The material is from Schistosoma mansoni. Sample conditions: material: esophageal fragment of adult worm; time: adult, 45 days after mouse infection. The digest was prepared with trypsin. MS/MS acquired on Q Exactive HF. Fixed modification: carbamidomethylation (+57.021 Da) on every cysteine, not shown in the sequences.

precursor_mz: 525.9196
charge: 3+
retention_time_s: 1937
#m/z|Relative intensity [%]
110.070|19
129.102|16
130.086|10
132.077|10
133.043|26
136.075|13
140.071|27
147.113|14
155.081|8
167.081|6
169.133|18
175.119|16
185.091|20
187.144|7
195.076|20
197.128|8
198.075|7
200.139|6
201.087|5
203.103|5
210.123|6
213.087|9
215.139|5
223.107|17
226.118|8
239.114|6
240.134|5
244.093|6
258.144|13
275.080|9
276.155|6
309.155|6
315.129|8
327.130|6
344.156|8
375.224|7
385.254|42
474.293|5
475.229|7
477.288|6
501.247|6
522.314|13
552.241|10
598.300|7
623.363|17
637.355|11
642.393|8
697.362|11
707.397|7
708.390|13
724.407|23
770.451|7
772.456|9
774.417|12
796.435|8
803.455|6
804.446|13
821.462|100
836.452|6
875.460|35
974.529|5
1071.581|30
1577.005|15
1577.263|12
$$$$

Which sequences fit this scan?
* ETGGCPVTHYVVEK (prob. 99%)

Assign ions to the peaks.
875.460 y7, 1071.581 y9, 133.043 immonium C(cam), 110.070 immonium H, 129.102 y1-H2O, 147.113 y1, 136.075 immonium Y, 258.144 y2-H2O, 774.417 y6, 697.362 PVTHYV internal, 637.355 y5, 130.086 y1-NH3, 213.087 b2-H2O, 275.080 GGC internal, 598.300 PVTHY internal, 375.224 y3, 501.247 VTHY internal, 327.130 b4-H2O, 276.155 y2, 203.103 a2, 974.529 y8, 474.293 y4